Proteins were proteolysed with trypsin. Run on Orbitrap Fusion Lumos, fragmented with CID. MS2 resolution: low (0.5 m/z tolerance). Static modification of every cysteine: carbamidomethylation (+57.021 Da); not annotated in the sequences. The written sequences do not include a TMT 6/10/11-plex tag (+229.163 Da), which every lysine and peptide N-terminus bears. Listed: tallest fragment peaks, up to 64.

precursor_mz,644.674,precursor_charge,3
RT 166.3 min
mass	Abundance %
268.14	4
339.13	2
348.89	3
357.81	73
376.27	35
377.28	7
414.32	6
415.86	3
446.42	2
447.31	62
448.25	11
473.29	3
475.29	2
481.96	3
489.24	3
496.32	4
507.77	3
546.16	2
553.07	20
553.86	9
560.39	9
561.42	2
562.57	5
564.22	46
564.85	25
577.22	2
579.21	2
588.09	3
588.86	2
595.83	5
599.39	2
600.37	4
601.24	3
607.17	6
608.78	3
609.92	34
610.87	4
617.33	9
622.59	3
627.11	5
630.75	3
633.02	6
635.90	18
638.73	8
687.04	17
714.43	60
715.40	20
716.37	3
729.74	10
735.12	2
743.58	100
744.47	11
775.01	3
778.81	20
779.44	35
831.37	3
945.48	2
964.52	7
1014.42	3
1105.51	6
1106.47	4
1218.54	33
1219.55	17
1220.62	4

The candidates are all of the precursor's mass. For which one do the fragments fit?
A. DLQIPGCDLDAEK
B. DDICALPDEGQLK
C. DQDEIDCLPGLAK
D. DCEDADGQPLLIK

C

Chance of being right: 99%
Fragment annotation:
- 376.27: y1+
- 447.31: y2+
- 560.39: y3+
- 617.33: y4+
- 714.43: y5+
- 357.81: y5++
- 414.32: y6++
- 473.29: b2+
- 945.48: b6+
- 1105.51: b7+
- 553.07: b7++
- 1218.54: b8+
- 609.92: b8++
- 687.04: b10++
- 743.58: b11++
- 778.81: b12++
- 638.73: parent-H2O+++
- 377.28: y1+ isotope
- 448.25: y2+ isotope
- 561.42: y3+ isotope
- 715.40: y5+ isotope
- 1106.47: b7+ isotope
- 1219.55: b8+ isotope